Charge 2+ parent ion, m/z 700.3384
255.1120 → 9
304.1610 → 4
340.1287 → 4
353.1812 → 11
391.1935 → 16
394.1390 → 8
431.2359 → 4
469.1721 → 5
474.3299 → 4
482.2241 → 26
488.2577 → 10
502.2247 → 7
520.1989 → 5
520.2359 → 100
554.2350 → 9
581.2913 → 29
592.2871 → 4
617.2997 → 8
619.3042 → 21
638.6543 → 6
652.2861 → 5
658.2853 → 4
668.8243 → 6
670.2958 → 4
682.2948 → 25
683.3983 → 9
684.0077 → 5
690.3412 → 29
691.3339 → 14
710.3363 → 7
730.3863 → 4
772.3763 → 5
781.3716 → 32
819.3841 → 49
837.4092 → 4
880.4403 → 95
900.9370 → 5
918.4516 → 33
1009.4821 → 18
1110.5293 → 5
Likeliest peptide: [Gln->pyro-Glu]-QQLEVEAVETDR
Assignment confidence: confident
Formula: C58H94N16O24
Theoretical neutral mass: 1398.6627 Da
Error: -0.3 ppm
Explained intensity: 76%
Bonds covered: 8 of 11
Protein match: Prefoldin subunit beta (pfdB, A0A060HM00)
Stretches of unproven order: Q1-L3, D11-R12
Explained peaks: 353.1812 = b3, 391.1935 = y3, 482.2241 = b4, 502.2247 = y4-H2O, 520.2359 = y4, 581.2913 = b5, 619.3042 = y5, 690.3412 = y6, 691.3339 = p-H2O++, 710.3363 = b6, 781.3716 = b7, 819.3841 = y7, 880.4403 = b8, 918.4516 = y8, 1009.4821 = b9, 1110.5293 = b10

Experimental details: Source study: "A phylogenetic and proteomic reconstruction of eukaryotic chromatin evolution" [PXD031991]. Nuclei isolation, acid (HCl or H2SO4) histone extraction, TCA precipitation; propionic anhydride derivatization, trypsin digestion, phenyl isocyanate derivatization; EASY-nLC 1000, 50 cm C18, 90 min gradient, Orbitrap Fusion Lumos, positive DDA with CID and HCD. Conditions of this sample: organism: Acanthamoeba castellanii; extract: acid-extracted histones. The protease here was trypsin. Fragmentation by CID; spectra measured on Orbitrap Fusion Lumos.